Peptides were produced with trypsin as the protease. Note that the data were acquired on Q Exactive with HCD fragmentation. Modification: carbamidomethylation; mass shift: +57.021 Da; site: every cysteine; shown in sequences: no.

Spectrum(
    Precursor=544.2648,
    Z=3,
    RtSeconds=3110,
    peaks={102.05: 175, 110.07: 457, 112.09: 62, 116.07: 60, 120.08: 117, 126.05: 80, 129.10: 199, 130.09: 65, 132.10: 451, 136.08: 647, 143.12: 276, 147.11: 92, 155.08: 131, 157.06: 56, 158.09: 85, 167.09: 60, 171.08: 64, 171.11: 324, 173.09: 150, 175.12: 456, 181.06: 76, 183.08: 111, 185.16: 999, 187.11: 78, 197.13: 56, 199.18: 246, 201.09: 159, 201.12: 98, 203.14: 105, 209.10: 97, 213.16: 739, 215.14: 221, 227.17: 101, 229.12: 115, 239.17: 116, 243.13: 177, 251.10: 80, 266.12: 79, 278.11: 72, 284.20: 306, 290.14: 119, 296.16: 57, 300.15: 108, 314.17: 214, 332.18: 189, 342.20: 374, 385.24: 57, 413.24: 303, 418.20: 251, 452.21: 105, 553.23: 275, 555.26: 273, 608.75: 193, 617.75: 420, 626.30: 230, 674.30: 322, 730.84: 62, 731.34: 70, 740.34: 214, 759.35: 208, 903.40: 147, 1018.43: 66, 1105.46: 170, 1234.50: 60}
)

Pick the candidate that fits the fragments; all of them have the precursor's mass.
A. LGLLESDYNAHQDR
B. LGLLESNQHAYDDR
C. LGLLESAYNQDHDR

Choose A, LGLLESDYNAHQDR. Looking at matched b and y ions, we get 18 for A, 12 for B and 12 for C.

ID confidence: 99%
Marked peaks: Imm-E = 102.05, Imm-H = 110.07, Imm-R-NH3 = 112.09, Imm-Y = 136.08, a2 = 143.12, y1-NH3 = 158.09, b2 = 171.11, y1 = 175.12, int LL-CO = 199.18, int AH = 209.10, int LE-CO = 215.14, int LL = 227.17, int LE = 243.13, int HQ = 266.12, int YN = 278.11, b3 = 284.20, y2 = 290.14, int GLLE = 413.24, y3 = 418.20, y7 2+ = 452.21, y9 2+ = 553.23, y4 = 555.26, y10-H2O 2+ = 608.75, y10 2+ = 617.75, y5 = 626.30, y11 2+ = 674.30, y12 2+ = 730.84, y12 2+ M+1 = 731.34, y6 = 740.34, y13 2+ = 759.35, y7 = 903.40, y8 = 1018.43, y9 = 1105.46, y10 = 1234.50